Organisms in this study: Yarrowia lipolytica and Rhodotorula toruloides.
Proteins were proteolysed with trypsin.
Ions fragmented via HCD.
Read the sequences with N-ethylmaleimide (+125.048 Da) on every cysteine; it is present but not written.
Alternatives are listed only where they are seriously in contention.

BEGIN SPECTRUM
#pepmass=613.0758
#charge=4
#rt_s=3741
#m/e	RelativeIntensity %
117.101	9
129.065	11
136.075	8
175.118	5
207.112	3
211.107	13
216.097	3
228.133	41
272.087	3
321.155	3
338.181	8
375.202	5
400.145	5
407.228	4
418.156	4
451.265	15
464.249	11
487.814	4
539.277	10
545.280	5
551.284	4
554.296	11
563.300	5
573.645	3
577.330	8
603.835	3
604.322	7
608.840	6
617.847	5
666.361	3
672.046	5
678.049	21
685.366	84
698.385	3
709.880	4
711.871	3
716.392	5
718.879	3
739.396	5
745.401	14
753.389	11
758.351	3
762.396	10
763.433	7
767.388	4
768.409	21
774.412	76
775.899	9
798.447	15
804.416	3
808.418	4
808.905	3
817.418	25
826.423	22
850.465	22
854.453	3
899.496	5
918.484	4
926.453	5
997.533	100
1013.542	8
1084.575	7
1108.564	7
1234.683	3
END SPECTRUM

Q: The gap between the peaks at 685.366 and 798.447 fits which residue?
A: The distance between the peaks is 113.081, which fits the residue mass of leucine or isoleucine (L/I), 113.084.

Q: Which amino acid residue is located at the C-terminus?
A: R (arginine).

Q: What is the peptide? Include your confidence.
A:
1. GASSDPSRPAKPTIANTLAYIYR (prob. 99%)

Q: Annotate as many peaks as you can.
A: [(129.065, "b_2"), (136.075, "immonium Y"), (175.118, "y_1"), (216.097, "b_3"), (321.155, "y_2-NH3"), (338.181, "y_2"), (400.145, "b_5-H2O"), (418.156, "b_5"), (451.265, "y_3"), (551.284, "b_17+++"), (678.049, "y_18+++"), (685.366, "y_5"), (698.385, "y_12++"), (716.392, "y_19+++"), (718.879, "b_15++"), (745.401, "y_20+++"), (767.388, "b_16-NH3++"), (774.412, "y_21+++"), (775.899, "b_16++"), (798.447, "y_6"), (817.418, "b_17-H2O++"), (826.423, "b_17++"), (899.496, "y_7"), (918.484, "b_19++"), (1013.542, "y_8"), (1084.575, "y_9")]

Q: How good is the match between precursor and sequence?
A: Referenced to the computed m/z of 613.0763, the error is -0.8 ppm.